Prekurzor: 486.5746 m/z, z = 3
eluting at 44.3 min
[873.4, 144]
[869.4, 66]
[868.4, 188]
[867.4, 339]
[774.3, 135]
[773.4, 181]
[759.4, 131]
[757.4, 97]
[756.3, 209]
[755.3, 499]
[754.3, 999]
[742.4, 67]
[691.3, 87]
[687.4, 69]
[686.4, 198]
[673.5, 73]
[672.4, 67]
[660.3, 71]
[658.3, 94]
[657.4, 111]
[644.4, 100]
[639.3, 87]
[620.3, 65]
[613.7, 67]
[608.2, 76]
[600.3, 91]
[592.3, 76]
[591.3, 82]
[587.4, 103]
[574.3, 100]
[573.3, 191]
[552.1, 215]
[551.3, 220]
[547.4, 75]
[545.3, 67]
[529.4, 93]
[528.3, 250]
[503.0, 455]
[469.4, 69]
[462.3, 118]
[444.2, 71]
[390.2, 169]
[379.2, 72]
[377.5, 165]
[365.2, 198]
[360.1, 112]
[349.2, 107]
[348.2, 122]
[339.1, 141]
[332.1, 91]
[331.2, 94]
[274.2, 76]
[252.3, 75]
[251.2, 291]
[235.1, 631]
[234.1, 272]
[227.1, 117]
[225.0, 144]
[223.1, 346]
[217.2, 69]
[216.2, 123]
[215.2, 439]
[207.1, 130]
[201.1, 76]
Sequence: EINPHIPEYMSK
Conf.: high
Monoisotopic mass: 1456.7021 Da | Precursor mass error: -0.1 ppm | Bond coverage: 9 of 11 | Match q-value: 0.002 | Stretches of unproven order: E1-I2, S11-K12
Marked peaks: 215.2 a2, 234.1 y2, 365.2 y3, 503.0 y8^2, 528.3 y4, 529.4 y4 13C, 547.4 b9^2, 551.3 y9^2, 573.3 b5-H2O, 591.3 b5, 608.2 y10^2, 639.3 y5-H2O, 657.4 y5, 754.3 y6, 755.3 y6 13C, 867.4 y7, 868.4 y7 13C

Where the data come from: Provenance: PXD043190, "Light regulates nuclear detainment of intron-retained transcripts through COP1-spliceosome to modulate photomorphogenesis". The origin of the sample is Arabidopsis thaliana. Sample conditions: genotype: DCS5 overexpression (YFP tag); treatment: immunoprecipitation bait DCS5 (YFP tag). Proteins were cut into peptides with trypsin. Fragment spectra were generated by HCD and measured on Orbitrap Fusion. The fragment scans are low resolution (about ±0.5 m/z).